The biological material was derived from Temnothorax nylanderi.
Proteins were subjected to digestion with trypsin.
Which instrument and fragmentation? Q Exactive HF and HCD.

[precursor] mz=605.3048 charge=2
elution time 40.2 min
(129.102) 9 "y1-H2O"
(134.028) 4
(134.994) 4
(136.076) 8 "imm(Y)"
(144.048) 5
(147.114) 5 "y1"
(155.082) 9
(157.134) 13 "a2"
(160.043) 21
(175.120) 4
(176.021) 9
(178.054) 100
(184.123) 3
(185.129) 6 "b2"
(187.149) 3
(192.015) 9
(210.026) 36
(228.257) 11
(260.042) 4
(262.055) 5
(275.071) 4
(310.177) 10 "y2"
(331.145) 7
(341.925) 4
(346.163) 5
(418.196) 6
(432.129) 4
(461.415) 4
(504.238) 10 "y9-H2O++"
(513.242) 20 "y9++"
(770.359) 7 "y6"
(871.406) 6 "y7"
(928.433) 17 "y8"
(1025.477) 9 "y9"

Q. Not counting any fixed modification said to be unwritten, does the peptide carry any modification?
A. None to report.

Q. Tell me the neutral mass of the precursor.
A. That works out to 1208.595 Da: (m/z − 1.00728) × 2.

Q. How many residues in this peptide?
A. 11 residues long.

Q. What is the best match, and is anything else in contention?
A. AIPGTTTEEYK (99%)